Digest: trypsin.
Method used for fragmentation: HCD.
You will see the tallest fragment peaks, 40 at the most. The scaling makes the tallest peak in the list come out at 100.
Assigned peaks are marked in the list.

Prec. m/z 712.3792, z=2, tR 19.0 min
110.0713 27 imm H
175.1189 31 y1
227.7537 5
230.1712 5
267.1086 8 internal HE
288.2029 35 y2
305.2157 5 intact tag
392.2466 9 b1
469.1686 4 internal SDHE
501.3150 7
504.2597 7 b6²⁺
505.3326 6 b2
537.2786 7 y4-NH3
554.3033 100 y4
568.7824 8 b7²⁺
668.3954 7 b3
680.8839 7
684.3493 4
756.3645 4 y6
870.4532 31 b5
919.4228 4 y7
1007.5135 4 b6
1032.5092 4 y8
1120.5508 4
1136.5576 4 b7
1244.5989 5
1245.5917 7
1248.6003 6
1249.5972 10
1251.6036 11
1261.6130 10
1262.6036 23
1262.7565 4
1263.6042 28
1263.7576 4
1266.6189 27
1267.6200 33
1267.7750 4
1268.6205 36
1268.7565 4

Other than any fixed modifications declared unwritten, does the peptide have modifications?
Yes, this peptide has a TMTpro tag on the N-terminus.

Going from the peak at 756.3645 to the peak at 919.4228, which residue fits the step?
The spacing of 163.0583 matches tyrosine (Y), whose residue mass is 163.0633.

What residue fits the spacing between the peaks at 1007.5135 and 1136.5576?
It works out to 129.0441, which fits glutamate (E) (residue mass 129.0426).

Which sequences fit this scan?
1. [+304.2071]-SLYSDHELR	secure

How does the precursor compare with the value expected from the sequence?
By calculation the m/z is 712.3787, which means an error of +0.7 ppm.